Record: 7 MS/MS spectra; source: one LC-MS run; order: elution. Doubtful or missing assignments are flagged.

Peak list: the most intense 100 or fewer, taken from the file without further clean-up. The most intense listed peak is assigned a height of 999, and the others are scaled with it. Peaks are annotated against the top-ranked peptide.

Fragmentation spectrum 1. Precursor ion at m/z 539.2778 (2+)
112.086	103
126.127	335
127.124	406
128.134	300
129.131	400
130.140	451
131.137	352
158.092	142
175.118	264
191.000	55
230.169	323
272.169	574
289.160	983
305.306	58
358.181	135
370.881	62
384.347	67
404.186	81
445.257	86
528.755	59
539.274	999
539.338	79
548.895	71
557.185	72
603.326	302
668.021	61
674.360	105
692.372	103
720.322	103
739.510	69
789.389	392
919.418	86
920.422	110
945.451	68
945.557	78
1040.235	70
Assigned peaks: 175.118 = y1 +R, 289.160 = y3 +GG, 404.186 = y4 +D, 720.322 = y8, 445.257 = b2 +[TMT6plex]-QS, 603.326 = b4 +AS, 674.360 = b5 +A, 789.389 = b6 +D, 158.092 = y1-NH3, 539.274 = precursor++, 112.086 = immonium R-NH3, 230.169 = tag ion, 126.127 = reporter, 127.124 = reporter, 128.134 = reporter, 129.131 = reporter, 130.140 = reporter, 131.137 = reporter
Proposed sequence: [TMT6plex]-QSASADGGR
Chance of being right: 90%
Lower-ranked matches: none found
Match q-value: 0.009; Neutral mass: 1076.541 Da; Residues the ladder does not order: A3-S4

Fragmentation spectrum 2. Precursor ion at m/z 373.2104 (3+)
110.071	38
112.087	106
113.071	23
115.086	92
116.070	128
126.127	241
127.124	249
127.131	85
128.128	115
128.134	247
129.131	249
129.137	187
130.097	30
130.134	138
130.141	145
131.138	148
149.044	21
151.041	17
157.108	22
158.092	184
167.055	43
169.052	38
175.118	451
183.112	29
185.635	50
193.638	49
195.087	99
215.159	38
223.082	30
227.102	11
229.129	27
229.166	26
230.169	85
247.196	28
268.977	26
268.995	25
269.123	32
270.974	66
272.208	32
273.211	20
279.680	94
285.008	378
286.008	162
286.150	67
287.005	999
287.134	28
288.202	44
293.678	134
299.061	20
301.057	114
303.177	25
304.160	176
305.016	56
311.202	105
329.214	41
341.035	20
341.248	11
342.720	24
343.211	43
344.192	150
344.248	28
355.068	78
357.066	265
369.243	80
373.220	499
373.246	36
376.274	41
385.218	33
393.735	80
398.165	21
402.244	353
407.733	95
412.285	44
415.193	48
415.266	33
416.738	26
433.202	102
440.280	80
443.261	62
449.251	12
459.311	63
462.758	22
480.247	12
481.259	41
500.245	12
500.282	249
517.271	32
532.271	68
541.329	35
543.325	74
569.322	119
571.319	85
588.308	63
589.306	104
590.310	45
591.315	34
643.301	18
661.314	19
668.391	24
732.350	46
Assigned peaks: 175.118 = y1 +R, 304.160 = y2 +E, 433.202 = y3 +E, 532.271 = y4 +V, 661.314 = y5 +E, 732.350 = y6 +A, 193.638 = b1++ +[TMT6plex]-R, 293.678 = b3++ +AE, 343.211 = b4++ +V, 407.733 = b5++ +E, 157.108 = y1-H2O, 158.092 = y1-NH3, 286.150 = y2-H2O, 287.134 = y2-NH3, 415.193 = y3-H2O, 643.301 = y5-H2O, 440.280 = b2-NH3, 569.322 = b3-NH3, 668.391 = b4-NH3, 112.087 = immonium R-NH3, 230.169 = tag ion, 126.127 = reporter, 127.124 = reporter, 127.131 = reporter, 128.128 = reporter, 128.134 = reporter, 129.131 = reporter, 129.137 = reporter, 130.134 = reporter, 130.141 = reporter, 131.138 = reporter
Proposed sequence: [TMT6plex]-RAEVEER
Chance of being right: 95%
Lower-ranked matches: none found
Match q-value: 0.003; Neutral mass: 1116.609 Da; Residues the ladder does not order: none

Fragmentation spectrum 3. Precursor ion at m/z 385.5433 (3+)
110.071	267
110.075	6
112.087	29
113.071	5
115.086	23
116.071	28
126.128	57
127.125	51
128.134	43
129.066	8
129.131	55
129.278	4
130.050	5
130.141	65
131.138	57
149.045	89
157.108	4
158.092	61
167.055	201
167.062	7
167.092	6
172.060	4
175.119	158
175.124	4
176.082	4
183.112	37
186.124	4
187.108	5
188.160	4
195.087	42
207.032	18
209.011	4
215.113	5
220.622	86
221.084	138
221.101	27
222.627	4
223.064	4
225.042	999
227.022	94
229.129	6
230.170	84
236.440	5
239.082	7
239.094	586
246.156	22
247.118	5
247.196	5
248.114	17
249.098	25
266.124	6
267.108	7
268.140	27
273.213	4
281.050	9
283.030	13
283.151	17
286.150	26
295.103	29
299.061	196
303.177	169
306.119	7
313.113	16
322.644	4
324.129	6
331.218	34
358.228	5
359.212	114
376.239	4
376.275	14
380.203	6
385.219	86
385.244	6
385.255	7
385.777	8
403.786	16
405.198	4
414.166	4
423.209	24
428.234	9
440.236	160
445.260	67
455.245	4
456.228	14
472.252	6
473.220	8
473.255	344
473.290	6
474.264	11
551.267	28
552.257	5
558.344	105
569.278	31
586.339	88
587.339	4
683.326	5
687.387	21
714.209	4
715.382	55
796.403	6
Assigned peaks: 175.119 = y1 +R, 246.156 = y2 +A, 303.177 = y3 +G, 440.236 = y4 +H, 220.622 = y4++, 569.278 = y5 +E, 796.403 = y7 +NL, 359.212 = b1 +[TMT6plex]-E, 473.255 = b2 +N, 586.339 = b3 +L, 715.382 = b4 +E, 157.108 = y1-H2O, 158.092 = y1-NH3, 229.129 = y2-NH3, 286.150 = y3-NH3, 423.209 = y4-NH3, 551.267 = y5-H2O, 552.257 = y5-NH3, 455.245 = b2-H2O, 456.228 = b2-NH3, 331.218 = a1, 445.260 = a2, 558.344 = a3, 687.387 = a4, 266.124 = HGA internal, 306.119 = EHG-H2O internal, 324.129 = EHG internal, 110.071 = immonium H, 112.087 = immonium R-NH3, 230.170 = tag ion, 126.128 = reporter, 127.125 = reporter, 128.134 = reporter, 129.131 = reporter, 130.141 = reporter, 131.138 = reporter, 587.339 = b3 13C
Proposed sequence: [TMT6plex]-ENLEHGAR
Chance of being right: 98%
Lower-ranked matches: none found
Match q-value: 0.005; Neutral mass: 1153.608 Da; Residues the ladder does not order: none

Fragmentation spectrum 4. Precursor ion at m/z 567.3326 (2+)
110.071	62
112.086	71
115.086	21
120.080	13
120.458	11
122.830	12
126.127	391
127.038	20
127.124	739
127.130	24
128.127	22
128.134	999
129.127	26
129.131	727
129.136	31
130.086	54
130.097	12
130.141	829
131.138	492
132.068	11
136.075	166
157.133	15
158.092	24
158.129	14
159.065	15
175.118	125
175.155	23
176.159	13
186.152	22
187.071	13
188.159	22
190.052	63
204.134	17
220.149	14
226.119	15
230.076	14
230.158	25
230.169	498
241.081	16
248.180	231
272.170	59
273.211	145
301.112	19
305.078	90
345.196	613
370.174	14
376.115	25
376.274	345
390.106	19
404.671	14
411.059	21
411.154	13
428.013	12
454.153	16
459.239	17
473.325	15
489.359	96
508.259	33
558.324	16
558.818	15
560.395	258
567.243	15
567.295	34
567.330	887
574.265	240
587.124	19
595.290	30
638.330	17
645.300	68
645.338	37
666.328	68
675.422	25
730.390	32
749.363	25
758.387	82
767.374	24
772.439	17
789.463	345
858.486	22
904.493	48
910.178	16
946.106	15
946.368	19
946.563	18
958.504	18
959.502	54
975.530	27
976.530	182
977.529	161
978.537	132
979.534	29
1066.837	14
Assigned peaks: none made
Proposed sequence: no peptide assigned
Neutral mass: 1132.651 Da

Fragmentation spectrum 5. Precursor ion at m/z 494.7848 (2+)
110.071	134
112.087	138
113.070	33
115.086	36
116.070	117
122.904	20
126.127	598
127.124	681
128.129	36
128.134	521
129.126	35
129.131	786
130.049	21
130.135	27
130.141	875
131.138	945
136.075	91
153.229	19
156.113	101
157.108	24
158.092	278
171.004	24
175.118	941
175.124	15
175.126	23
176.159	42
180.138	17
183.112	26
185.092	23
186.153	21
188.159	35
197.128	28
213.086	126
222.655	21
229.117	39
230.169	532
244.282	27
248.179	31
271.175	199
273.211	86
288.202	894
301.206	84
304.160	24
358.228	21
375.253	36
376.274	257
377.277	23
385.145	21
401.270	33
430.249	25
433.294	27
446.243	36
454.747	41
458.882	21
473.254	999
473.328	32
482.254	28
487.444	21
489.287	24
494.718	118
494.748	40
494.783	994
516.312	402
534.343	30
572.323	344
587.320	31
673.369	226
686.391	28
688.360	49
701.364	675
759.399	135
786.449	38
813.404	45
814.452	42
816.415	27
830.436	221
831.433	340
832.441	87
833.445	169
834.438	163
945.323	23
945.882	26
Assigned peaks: 175.118 = y1 +R, 288.202 = y2 +L, 516.312 = y4 +VE, 688.360 = y6 +GD, 301.206 = b1 +[TMT6plex]-A, 358.228 = b2 +G, 473.254 = b3 +D, 572.323 = b4 +V, 701.364 = b5 +E, 814.452 = b6 +L, 157.108 = y1-H2O, 158.092 = y1-NH3, 271.175 = y2-NH3, 273.211 = a1, 673.369 = a5, 786.449 = a6, 494.783 = precursor++, 229.117 = VE internal, 112.087 = immonium R-NH3, 230.169 = tag ion, 126.127 = reporter, 127.124 = reporter, 128.129 = reporter, 128.134 = reporter, 129.126 = reporter, 129.131 = reporter, 130.135 = reporter, 130.141 = reporter, 131.138 = reporter
Proposed sequence: [TMT6plex]-AGDVELR
Chance of being right: 70%
Lower-ranked matches: none found
Neutral mass: 987.555 Da

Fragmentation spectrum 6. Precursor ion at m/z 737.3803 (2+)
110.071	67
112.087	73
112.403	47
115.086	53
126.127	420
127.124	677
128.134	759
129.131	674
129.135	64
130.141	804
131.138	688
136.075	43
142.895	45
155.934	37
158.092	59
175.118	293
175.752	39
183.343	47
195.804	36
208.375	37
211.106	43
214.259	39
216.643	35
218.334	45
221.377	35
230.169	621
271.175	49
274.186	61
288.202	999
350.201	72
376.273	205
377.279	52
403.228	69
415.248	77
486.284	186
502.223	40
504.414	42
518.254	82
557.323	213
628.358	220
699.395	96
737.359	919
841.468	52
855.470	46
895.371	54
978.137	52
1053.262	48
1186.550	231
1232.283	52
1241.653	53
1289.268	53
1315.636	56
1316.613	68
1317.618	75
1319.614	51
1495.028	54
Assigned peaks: 175.118 = y1 +R, 288.202 = y2 +L, 403.228 = y3 +D, 518.254 = y4 +D, 415.248 = b3 +[TMT6plex]-GGA, 486.284 = b4 +A, 557.323 = b5 +A, 628.358 = b6 +A, 699.395 = b7 +A, 841.468 = b9 +AA, 1186.550 = b12 +DDD, 158.092 = y1-NH3, 271.175 = y2-NH3, 112.087 = immonium R-NH3, 230.169 = tag ion, 126.127 = reporter, 127.124 = reporter, 128.134 = reporter, 129.131 = reporter, 129.135 = reporter, 130.141 = reporter, 131.138 = reporter
Proposed sequence: [TMT6plex]-GGAAAAAAADDDLR
Chance of being right: 99%
Lower-ranked matches: none found
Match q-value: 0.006; Neutral mass: 1472.746 Da; Residues the ladder does not order: G1-A3

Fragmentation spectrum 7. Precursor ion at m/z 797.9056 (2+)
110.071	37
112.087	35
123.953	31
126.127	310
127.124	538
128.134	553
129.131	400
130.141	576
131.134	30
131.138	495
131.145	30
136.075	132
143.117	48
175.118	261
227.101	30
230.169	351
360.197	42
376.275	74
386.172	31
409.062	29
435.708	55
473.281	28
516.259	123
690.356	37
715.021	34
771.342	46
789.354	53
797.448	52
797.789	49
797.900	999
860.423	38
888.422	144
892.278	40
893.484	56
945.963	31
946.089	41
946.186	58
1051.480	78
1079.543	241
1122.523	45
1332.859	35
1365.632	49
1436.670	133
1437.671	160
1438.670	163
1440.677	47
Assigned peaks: 175.118 = y1 +R, 360.197 = y3 +GQ, 473.281 = y4 +L, 893.484 = y8, 1079.543 = y10 +GE, 516.259 = b4, 789.354 = b7 +GES, 888.422 = b8 +V, 1051.480 = b9 +Y, 1122.523 = b10 +A, 690.356 = y6-NH3, 771.342 = b7-H2O, 860.423 = a8, 797.900 = precursor++, 112.087 = immonium R-NH3, 136.075 = immonium Y, 230.169 = tag ion, 126.127 = reporter, 127.124 = reporter, 128.134 = reporter, 129.131 = reporter, 130.141 = reporter, 131.134 = reporter, 131.138 = reporter, 131.145 = reporter
Proposed sequence: [TMT6plex]-GGGDGESVYALGQR
Chance of being right: 98%
Lower-ranked matches: none found
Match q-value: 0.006; Neutral mass: 1593.797 Da; Residues the ladder does not order: G1-D4, G5-E6, G12-Q13

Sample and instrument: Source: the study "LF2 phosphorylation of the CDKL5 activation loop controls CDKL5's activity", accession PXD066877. The sample material stems from Chlamydomonas reinhardtii. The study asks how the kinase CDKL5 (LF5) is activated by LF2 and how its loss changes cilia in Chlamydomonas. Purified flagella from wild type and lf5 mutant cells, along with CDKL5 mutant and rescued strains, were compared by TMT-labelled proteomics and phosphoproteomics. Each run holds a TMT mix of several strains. The sample: method: TMT 6-plex, Q Exactive Plus. Peptides were produced with trypsin as the protease. Frag. method: HCD.